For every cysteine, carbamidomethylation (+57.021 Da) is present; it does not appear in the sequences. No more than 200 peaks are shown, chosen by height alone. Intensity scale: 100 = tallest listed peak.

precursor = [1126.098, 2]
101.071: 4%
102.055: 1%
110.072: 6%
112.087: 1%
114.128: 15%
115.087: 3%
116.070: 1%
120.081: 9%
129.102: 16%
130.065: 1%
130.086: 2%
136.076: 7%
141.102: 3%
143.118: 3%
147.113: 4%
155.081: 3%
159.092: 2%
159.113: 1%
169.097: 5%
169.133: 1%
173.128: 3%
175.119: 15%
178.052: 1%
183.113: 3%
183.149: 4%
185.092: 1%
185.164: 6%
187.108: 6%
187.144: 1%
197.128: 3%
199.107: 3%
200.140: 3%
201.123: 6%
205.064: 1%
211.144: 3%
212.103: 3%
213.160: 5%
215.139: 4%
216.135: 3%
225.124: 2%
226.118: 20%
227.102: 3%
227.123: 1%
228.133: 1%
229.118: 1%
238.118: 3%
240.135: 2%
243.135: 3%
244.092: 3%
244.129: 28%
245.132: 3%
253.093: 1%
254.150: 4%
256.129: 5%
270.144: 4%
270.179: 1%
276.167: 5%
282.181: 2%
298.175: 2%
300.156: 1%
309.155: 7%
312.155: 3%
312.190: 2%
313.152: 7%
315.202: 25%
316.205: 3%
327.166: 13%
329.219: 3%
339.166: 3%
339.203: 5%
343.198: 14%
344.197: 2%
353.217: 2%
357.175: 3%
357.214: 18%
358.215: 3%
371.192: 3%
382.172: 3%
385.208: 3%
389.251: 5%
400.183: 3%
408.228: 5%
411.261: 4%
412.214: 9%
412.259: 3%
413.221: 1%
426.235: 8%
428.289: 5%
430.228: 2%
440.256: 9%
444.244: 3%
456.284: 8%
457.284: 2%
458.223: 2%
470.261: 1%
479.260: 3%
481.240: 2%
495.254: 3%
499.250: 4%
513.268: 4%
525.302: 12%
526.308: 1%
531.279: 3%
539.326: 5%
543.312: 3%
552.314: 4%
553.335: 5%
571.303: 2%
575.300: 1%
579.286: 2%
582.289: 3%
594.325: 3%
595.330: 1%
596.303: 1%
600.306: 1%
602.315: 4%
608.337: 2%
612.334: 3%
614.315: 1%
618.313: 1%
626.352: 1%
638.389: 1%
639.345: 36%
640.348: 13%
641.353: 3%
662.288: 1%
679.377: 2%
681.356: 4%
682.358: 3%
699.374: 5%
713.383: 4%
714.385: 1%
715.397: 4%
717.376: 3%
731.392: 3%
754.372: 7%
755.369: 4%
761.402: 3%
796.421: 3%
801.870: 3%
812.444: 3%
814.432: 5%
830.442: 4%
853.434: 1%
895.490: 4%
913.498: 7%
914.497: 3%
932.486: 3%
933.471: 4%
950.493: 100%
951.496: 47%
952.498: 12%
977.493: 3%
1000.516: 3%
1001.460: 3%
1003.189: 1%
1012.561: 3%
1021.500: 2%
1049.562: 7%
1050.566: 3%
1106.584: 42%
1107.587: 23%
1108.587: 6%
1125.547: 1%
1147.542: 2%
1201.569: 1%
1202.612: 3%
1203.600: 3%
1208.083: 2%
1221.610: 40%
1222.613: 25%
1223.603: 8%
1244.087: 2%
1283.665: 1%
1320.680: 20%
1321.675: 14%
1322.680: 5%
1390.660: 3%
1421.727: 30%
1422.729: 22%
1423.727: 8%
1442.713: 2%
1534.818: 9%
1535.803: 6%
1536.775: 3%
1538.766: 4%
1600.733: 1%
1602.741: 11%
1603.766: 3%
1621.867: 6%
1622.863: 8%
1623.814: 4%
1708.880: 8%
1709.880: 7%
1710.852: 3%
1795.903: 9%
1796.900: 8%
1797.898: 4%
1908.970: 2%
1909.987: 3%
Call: VSGVLSSSLTVDGVPVDSYLTR
Reliability: secure
Calculated mass: 2250.1743 Da | Backbone bonds with an ion: 19 of 21 | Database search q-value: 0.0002 | Order taken from the database: V1-S2
Explained peaks: imm(R-17) = 112.087, imm(Y) = 136.076, a2 = 159.113, b2-18 = 169.097, int(VP-28) = 169.133, int(LS-28) = 173.128, y1 = 175.119, int(LS-18) = 183.113, int(VL-28) = 185.164, b2 = 187.108, int(LT-28) = 187.144, int(VP) = 197.128, int(LS) = 201.123, int(VL) = 213.160, int(LT) = 215.139, a3 = 216.135, b3-18 = 226.118, b3-18 M+1 = 227.123, b3 = 244.129, b3 M+1 = 245.132, int(GVP) = 254.150, int(GVL) = 270.179, y2 = 276.167, int(PVD) = 312.155, a4 = 315.202, a4 M+1 = 316.205, b4 = 343.198, int(GVPV) = 353.217, int(SGVL) = 357.214, int(SGVL) M+1 = 358.215, int(VDGV) = 371.192, y3 = 389.251, a5 = 428.289, b5 = 456.284, b5 M+1 = 457.284, b6-18 = 525.302, b6-18 M+1 = 526.308, b6 = 543.312, y4 = 552.314, b7-18 = 612.334, y5 = 639.345, y5 M+1 = 640.348, y5 M+2 = 641.353, b8 = 717.376, y6 = 754.372, y6 M+1 = 755.369, b9-18 = 812.444, y7 = 853.434, b10-18 = 913.498, b10-18 M+1 = 914.497, y8-18 = 932.486, y8-17 = 933.471, y8 = 950.493, y8 M+1 = 951.496, y8 M+2 = 952.498, b11-18 = 1012.561, y9 = 1049.562, y9 M+1 = 1050.566, y10 = 1106.584, y10 M+1 = 1107.587, y10 M+2 = 1108.587, y11-18 = 1203.600, y11 = 1221.610, y11 M+1 = 1222.613, y12 = 1320.680, y12 M+1 = 1321.675, y12 M+2 = 1322.680, y13 = 1421.727, y13 M+1 = 1422.729, y13 M+2 = 1423.727, y14 = 1534.818, y16 = 1708.880, y16 M+1 = 1709.880, y17 = 1795.903, y17 M+1 = 1796.900, y17 M+2 = 1797.898

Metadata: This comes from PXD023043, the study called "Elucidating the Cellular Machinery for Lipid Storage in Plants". Sample source (organism): Nicotiana benthamiana. Sample details: material: leaf GFP affinity capture eluate; extract: GFP-Trap pull-down, in-gel trypsin digest. Proteins were digested with trypsin. Instrument = Q Exactive.